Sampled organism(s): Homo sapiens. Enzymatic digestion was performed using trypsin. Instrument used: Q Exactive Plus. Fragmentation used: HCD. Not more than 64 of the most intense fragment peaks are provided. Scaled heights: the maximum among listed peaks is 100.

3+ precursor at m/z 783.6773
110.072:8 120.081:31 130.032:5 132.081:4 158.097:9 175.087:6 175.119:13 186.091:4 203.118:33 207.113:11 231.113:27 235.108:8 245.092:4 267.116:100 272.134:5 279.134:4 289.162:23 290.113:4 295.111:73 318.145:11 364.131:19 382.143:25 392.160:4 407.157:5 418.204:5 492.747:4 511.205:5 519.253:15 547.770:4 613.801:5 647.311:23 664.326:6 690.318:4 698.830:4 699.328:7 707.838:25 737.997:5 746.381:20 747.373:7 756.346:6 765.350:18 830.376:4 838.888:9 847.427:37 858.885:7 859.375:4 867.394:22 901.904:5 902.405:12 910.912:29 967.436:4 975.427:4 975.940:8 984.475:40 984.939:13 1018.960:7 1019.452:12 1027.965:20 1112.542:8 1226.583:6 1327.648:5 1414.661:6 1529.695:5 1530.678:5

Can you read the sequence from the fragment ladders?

Precursor: m/z 783.6773; charge: 3+; neutral mass: 2348.010 Da.

y ladder, read from the C-terminal end, beginning with water plus a proton (19.018):
y1 175.119: +156.101 = R
y2 289.162: +114.043 = N
y3 418.204: +129.042 = E
y4 519.253: +101.049 = T
y5 647.311: +128.058 = Q
y6 746.381: +99.070 = V
y7 847.427: +101.046 = T
y9 1112.542: +265.115 = a gap that could be H + Q
y10 1226.583: +114.041 = N
y11 1327.648: +101.065 = T
y12 1414.661: +87.013 = S
y13 1529.695: +115.034 = D
The whole peptide (MH+) lies 819.32 above the last y ion, matching residues left unassigned

b series, N-terminal end first, starting from the mass of a proton (1.007):
b2 295.111: +294.104 = a gap that could be F + M(+15.99), or M + Y
b3 382.143: +87.032 = S

Between the cleavages of b 382.143 and y 1529.695, by the precursor mass: 438.19 = residues left unassigned

These steps get as far as {294.104}S{438.19}DSTN{265.115}TVQTENR, leaving the gaps open.

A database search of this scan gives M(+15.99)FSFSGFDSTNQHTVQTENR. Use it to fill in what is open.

The gap of 294.104 is M(+15.99)F, calculated 294.104.
The gap of 438.19 is FSGF, calculated 438.190.
The gap of 265.115 is QH, calculated 265.117.
Calculated mass 2348.013 Da; observed 2348.010 Da.

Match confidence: 99%
Identified fragments:
m/z 175.119: y1
m/z 289.162: y2
m/z 418.204: y3
m/z 519.253: y4
m/z 647.311: y5
m/z 746.381: y6
m/z 847.427: y7
m/z 492.747: y8++
m/z 1112.542: y9
m/z 1226.583: y10
m/z 613.801: y10++
m/z 1327.648: y11
m/z 664.326: y11++
m/z 1414.661: y12
m/z 707.838: y12++
m/z 1529.695: y13
m/z 765.350: y13++
m/z 838.888: y14++
m/z 867.394: y15++
m/z 910.912: y16++
m/z 1027.965: y18++
m/z 295.111: b2
m/z 382.143: b3
m/z 272.134: y2-NH3
m/z 547.770: y9-H2O++
m/z 698.830: y12-H2O++
m/z 699.328: y12-NH3++
m/z 756.346: y13-H2O++
m/z 830.376: y14-NH3++
m/z 858.885: y15-NH3++
m/z 901.904: y16-H2O++
m/z 902.405: y16-NH3++
m/z 975.940: y17-NH3++
m/z 1018.960: y18-H2O++
m/z 1019.452: y18-NH3++
m/z 231.113: b2-CH4SO
m/z 318.145: b3-CH4SO
m/z 364.131: b3-H2O
m/z 511.205: b4-H2O
m/z 267.116: a2
m/z 207.113: internal FS-CO
m/z 235.108: internal FS
m/z 407.157: internal SGFD
m/z 110.072: H immonium
m/z 120.081: F immonium